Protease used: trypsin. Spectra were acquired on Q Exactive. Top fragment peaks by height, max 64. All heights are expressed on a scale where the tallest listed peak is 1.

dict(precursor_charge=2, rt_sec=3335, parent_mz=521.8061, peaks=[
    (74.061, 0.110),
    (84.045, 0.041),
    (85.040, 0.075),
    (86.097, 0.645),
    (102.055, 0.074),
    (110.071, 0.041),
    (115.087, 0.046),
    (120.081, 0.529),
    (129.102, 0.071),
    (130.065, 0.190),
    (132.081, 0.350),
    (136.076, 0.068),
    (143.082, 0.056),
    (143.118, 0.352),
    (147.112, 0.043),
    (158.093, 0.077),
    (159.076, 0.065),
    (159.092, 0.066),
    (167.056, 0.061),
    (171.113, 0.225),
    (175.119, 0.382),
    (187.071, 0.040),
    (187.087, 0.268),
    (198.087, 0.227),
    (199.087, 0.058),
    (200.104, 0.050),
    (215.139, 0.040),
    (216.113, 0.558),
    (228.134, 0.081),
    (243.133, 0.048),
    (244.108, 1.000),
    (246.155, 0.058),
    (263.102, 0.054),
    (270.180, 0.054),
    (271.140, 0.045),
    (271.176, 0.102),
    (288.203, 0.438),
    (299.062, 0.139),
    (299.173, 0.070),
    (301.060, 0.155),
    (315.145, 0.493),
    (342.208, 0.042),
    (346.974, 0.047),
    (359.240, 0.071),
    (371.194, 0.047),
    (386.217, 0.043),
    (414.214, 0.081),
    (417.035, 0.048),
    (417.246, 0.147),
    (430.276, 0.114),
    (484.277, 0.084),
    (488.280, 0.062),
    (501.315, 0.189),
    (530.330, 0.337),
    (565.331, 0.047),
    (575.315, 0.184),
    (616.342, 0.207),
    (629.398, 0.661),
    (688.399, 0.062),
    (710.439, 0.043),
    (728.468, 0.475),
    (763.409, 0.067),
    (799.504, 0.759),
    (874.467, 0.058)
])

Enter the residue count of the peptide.
Residue count: 9.

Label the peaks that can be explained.
immonium E-H2O: 84.045
immonium L/I: 86.097
immonium E: 102.055
int. AV-CO: 143.118
y1-NH3: 158.093
immonium W: 159.092
int. AV: 171.113
y1: 175.119
int. LE-CO: 215.139
a2: 216.113
int. LE: 243.133
b2: 244.108
int. AVV: 270.180
y2-NH3: 271.176
y2: 288.203
b3: 315.145
a4: 386.217
b4: 414.214
y3: 417.246
y4: 530.330
y5: 629.398
y6: 728.468
y7: 799.504

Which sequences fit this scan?
GWAVVLELR - 0.99

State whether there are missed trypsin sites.
Zero missed sites.

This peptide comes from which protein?
DUF3616 domain-containing protein (FRAAL2348, Q0RN92), residues 231 to 239.

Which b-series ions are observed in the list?
b2, b3 and b4.

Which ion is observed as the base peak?
Peak at m/z 244.108, assigned b2: the first 2 residues (GW), charge 1+.